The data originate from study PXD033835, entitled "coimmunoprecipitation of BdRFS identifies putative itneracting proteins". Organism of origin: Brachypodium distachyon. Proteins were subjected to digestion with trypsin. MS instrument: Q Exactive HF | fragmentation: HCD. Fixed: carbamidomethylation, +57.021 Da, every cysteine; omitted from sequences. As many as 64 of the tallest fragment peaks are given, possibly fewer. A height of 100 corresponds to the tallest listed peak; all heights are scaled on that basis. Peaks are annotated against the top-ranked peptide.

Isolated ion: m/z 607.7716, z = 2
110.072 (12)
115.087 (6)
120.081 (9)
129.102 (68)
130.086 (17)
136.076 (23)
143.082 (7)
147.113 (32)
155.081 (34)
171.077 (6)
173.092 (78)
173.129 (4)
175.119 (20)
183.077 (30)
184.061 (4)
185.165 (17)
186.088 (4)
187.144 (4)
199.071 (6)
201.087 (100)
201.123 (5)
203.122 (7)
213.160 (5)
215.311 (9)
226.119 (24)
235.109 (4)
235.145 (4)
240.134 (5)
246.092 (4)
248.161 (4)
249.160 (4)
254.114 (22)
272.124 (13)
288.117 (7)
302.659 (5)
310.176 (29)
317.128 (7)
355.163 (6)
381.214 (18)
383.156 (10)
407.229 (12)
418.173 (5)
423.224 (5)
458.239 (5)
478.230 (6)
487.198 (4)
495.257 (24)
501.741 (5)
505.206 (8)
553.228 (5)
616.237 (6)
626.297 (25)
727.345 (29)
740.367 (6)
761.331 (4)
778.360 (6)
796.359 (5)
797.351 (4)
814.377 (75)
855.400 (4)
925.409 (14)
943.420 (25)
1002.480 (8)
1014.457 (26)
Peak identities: 147.11 is y1 | 310.18 is y2 | 381.21 is y3 | 495.26 is y4 | 626.30 is y5 | 727.35 is y6 | 814.38 is y7 | 943.42 is y8 | 1014.46 is y9 | 201.09 is b2 | 272.12 is b3 | 129.10 is y1-H2O | 130.09 is y1-NH3 | 478.23 is y4-NH3 | 797.35 is y7-NH3 | 925.41 is y8-H2O | 183.08 is b2-H2O | 254.11 is b3-H2O | 383.16 is b4-H2O | 173.09 is a2 | 115.09 is int AA-CO | 143.08 is int AA | 186.09 is int NA | 235.11 is int AY | 246.09 is int MN | 288.12 is int AES | 317.13 is int MNA | 418.17 is int TMNA | 136.08 is Imm-Y
Best hit: EAAESTMNAYK (0.99)
Modified residues: none
Chemical formula: C50H79N13O20S
Calculated monoisotopic mass: 1213.5285 Da
Precursor error: +0.1 ppm
Bonds covered: 9 of 10
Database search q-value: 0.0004
Protein: GF14f protein (LOC100846146, I1IL77)
Protein positions: 153-163
Taxon: Brachypodium distachyon